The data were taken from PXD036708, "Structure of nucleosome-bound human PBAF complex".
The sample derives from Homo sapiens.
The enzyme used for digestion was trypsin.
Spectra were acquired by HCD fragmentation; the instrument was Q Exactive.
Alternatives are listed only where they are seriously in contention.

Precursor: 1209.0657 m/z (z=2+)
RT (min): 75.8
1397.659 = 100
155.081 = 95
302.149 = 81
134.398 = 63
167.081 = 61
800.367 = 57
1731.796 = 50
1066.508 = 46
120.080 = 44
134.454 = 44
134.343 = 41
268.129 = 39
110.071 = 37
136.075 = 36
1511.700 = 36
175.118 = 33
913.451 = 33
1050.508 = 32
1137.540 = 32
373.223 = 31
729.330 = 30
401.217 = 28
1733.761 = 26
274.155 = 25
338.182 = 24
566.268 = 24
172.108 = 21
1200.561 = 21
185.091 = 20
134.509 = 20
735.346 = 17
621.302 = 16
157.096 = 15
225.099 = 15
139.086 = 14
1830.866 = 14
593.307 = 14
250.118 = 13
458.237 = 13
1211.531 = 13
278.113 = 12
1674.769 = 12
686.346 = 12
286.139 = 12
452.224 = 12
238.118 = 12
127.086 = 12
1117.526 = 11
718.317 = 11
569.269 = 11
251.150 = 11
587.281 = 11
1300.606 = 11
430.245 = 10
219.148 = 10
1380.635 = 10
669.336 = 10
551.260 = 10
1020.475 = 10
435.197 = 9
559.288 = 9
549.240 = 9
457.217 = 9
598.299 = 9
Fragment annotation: y1 (175.12); y2 (338.18); y3 (452.22); y4 (566.27); y5 (729.33); y6 (800.37); y7 (913.45); y8 (1050.51); y9 (1137.54); y10 (1300.61); y11 (1397.66); y12 (1511.70); y13 (1674.77); y14 (1731.80); y15 (1830.87); y18²⁺ (1066.51); b2 (185.09); b3 (286.14); b6 (587.28); b7 (686.35); b10 (1020.48); b11 (1117.53); y3-NH3 (435.20); y4-NH3 (549.24); y11-NH3 (1380.64); b2-H2O (167.08); b3-H2O (268.13); b6-H2O (569.27); a2 (157.10); a6 (559.29); parent-NH3²⁺ (1200.56); internal PG-CO (127.09); internal PG (155.08); internal SH (225.10); internal YN-CO (250.12); internal HL (251.15); internal YN (278.11); internal PGF (302.15); internal PGFV (401.22); internal PGFVG (458.24); internal PYSHL (598.30); internal PGFVGY (621.30); internal PYSHLA (669.34); H immonium (110.07); F immonium (120.08); Y immonium (136.08)
Candidates: {"PSTPGFVGYNPYSHLAYNNYR": 0.99}
Modifications: none
Molecular formula: C112H153N29O32
Calculated mass: 2416.1236 Da
Matched intensity: 76%
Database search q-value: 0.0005
Protein: SWI/SNF-related matrix-associated actin-dependent regulator of chromatin subfamily E member 1 (SMARCE1, Q969G3)
Location: 20-40
Protein's organism: Homo sapiens
Precursor neutral mass: 2416.117 Da
Order not shown by the fragments: P1-S2, P4-F6